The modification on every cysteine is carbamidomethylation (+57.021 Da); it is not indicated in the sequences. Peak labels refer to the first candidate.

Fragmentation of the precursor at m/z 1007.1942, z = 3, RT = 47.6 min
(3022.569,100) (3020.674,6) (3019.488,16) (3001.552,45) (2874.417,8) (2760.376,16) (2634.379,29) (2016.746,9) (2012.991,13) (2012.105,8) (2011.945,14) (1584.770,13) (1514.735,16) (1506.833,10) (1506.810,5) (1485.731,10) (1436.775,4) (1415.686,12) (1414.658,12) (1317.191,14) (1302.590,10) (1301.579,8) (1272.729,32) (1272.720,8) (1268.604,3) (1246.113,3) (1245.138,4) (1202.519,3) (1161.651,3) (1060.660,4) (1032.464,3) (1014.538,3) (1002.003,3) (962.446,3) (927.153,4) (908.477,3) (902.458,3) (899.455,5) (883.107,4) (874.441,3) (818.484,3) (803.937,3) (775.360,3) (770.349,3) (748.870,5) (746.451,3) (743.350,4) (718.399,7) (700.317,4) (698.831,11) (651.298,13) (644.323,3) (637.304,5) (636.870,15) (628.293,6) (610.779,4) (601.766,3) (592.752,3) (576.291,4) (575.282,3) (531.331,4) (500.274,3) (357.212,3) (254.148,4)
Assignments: b26 (2760.376) | y11++ (636.870) | y24++ (1317.191) | b13++ (651.298) | b16 (1584.770) | b14 (1414.658) | b14-H2O++ (698.831) | b13 iso1 (1302.590) | b13 (1301.579) | y11 (1272.720) | y12++ (718.399) | y13 (1506.810) | b15-NH3++ (748.870) | y9 (1060.660) | y27-H2O++ (1436.775) | b7 (700.317) | y6-H2O (746.451) | b12-H2O++ (592.752) | b12++ (601.766) | b12 (1202.519) | internal PAKDY (575.282)
Candidates, best first:
1. ELGSPSQ(deam)KSDDGVLVAYPN(deam)PAKDYLIIK (confidence 0.85)
PTMs: deamidation on Q7 and deamidation on N19 | Error: +5.6 ppm | Matched intensity: 28% | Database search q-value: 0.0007 | Order taken from the database: E1-S4, P5-Q7, K8-G12, P18-N19, P20-I26, I27-K28

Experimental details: Taxon: Chryseobacterium nematophagum. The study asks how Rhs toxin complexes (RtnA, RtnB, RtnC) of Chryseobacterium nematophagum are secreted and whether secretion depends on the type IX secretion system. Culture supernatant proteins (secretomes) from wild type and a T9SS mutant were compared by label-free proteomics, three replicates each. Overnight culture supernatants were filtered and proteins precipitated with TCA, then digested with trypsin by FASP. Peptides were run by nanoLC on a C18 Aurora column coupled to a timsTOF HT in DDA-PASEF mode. Conditions of this sample: material: culture supernatant (secreted proteins); genotype: wild type; time: overnight culture; extract: TCA precipitation. For digestion, trypsin was used. MS/MS acquired on timsTOF HT.